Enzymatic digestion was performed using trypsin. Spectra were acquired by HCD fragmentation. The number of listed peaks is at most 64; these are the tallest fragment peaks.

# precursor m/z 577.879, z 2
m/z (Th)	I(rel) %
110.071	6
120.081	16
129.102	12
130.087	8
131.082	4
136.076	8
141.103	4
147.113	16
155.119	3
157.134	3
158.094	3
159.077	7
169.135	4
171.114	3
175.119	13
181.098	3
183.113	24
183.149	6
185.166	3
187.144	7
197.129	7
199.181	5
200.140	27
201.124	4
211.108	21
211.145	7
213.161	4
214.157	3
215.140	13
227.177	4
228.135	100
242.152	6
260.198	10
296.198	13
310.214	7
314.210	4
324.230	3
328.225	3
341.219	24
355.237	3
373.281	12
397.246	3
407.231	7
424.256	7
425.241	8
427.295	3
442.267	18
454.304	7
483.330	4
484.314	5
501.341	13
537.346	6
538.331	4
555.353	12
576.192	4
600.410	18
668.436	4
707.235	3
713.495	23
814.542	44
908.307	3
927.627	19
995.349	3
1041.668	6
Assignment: LNITLVQILK
How sure: confident, 99%
Theoretical neutral mass: 1153.7434 Da
Matched intensity: 77%
Bond coverage: 9 of 9
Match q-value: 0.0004
Precursor neutral mass: 1153.743 Da
Ions assigned:
y1-H2O 129.102
y1-NH3 130.087
y1 147.113
int. LV-CO 185.166
int. IT-CO 187.144
int. IT-H2O 197.129
int. IL-CO 199.181
a2 200.140
b2-NH3 211.108
int. LV 213.161
int. QI-CO 214.157
int. IT 215.140
int. IL 227.177
b2 228.135
int. QI 242.152
y2 260.198
int. TLV-H2O 296.198
int. ITL-H2O 310.214
int. TLV 314.210
int. ITL 328.225
b3 341.219
int. QIL 355.237
y3 373.281
b4-H2O 424.256
b4-NH3 425.241
int. ITLV 427.295
b4 442.267
int. LVQI 454.304
y4-H2O 483.330
y4-NH3 484.314
y4 501.341
b5-H2O 537.346
b5 555.353
y5 600.410
y6 713.495
y7 814.542
y8 927.627
y9 1041.668